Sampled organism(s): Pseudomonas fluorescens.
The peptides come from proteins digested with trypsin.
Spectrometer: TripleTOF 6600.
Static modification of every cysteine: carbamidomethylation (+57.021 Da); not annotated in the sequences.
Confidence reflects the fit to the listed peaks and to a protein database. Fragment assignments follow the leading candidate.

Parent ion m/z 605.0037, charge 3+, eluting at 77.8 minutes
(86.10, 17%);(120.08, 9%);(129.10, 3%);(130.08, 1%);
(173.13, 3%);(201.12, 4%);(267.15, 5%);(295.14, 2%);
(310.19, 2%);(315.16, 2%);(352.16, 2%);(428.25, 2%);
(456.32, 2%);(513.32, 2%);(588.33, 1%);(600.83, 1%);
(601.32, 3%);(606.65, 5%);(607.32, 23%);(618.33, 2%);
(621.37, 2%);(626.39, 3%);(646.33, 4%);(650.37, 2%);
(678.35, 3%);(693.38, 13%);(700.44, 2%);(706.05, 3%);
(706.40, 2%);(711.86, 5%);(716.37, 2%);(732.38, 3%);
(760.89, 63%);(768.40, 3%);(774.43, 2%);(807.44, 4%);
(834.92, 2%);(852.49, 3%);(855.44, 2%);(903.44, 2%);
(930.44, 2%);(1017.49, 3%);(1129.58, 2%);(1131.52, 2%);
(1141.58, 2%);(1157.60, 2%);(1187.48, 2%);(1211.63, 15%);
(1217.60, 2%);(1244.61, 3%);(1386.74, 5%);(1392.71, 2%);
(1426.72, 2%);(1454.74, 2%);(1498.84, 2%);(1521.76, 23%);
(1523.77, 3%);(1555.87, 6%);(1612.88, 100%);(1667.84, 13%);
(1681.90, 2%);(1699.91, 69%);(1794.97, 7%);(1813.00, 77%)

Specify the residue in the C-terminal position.
K = lysine.

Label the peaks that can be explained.
y15 at 1612.88, precursor at 1813.00, y16 at 1699.91, Imm-L/I at 86.10, y12++ at 693.38, y14 at 1555.87, b2 at 201.12, a2 at 173.13, y8-NH3 at 852.49, b12 at 1244.61, b14 at 1454.74, y4 at 456.32, b5 at 428.25, b4 at 315.16, y13 at 1498.84, y16-H2O at 1681.90

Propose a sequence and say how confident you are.
#1 LSGGISSWRADNLPLVK	firm